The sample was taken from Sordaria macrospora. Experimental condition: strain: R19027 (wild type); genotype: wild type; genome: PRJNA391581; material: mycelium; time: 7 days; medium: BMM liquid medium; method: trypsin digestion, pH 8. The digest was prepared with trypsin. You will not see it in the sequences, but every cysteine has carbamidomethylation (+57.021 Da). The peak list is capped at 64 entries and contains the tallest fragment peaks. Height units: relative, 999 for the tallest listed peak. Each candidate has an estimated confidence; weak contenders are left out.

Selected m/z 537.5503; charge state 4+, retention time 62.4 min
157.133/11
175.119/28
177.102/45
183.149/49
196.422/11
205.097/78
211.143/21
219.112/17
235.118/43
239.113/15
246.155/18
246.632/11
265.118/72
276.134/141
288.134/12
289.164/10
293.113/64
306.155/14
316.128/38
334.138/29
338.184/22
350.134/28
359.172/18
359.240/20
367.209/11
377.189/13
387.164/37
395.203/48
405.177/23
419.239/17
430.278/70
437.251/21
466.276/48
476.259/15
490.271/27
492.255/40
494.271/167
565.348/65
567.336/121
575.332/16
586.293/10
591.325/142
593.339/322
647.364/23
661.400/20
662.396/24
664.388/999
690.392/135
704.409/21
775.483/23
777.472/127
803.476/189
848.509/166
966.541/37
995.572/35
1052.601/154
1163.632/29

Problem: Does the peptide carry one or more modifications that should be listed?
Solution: No modification to report.

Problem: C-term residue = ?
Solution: Arginine, i.e. R.

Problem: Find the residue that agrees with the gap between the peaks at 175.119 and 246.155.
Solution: The gap amounts to 71.036; the matching residue is alanine (A) at residue mass 71.037.

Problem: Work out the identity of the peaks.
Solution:
  175.119 y1
  246.155 y2
  359.240 y3
  430.278 y4
  567.336 y5
  664.388 y6
  777.472 y7
  848.509 y8
  995.572 y9
  1052.601 y10
  591.325 y11(2+)
  395.203 b4
  494.271 b5
  593.339 b6
  690.392 b7
  803.476 b8
  966.541 b9
  647.364 y6-NH3
  1163.632 y11-H2O
  377.189 b4-H2O
  476.259 b5-H2O
  575.332 b6-H2O
  367.209 a4
  466.276 a5
  565.348 a6
  662.396 a7
  775.483 a8
  177.102 int(GF-CO)
  183.149 int(PI-CO)
  205.097 int(GF)
  211.143 int(PI)
  219.112 int(FA)
  235.118 int(PH)
  239.113 int(TH)
  265.118 int(YE-CO)
  276.134 int(GFA)
  293.113 int(YE)
  306.155 int(PHA)
  316.128 int(EGF-H2O)
  334.138 int(EGF)
  338.184 int(VTH)
  350.134 int(YEG)
  405.177 int(EGFA)
  419.239 int(ALPH)
  437.251 int(VTHV)

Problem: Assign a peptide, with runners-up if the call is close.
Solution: GVTHVVPIYEGFALPHAIAR (near certain, 99%)

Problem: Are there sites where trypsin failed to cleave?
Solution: None present.

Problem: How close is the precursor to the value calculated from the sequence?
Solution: theoretical_mz=537.5495; error=+1.6 ppm.